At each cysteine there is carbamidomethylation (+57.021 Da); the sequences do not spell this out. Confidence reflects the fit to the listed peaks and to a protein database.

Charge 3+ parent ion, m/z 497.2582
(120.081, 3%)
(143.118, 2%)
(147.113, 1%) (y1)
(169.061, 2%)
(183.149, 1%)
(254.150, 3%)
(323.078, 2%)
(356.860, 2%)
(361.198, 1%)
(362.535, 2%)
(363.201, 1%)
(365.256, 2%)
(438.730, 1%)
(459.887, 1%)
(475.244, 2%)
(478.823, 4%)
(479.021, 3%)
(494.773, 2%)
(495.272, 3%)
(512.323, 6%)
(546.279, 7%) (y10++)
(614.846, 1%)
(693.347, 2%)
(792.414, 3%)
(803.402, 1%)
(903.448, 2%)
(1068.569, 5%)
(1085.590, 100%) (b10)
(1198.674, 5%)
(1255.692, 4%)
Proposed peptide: REIPATSRSSEEK (40%)

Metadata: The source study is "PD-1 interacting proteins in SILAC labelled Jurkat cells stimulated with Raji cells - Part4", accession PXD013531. Sample origin: Homo sapiens. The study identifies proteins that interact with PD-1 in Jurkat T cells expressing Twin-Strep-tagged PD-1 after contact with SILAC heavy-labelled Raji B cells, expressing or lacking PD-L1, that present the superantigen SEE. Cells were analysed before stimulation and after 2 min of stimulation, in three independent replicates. Protein cleavage by trypsin. Analysis was carried out on Orbitrap Fusion Lumos. The peak lists were processed by MaxQuant, which moves fragments of known charge to their 1+ m/z.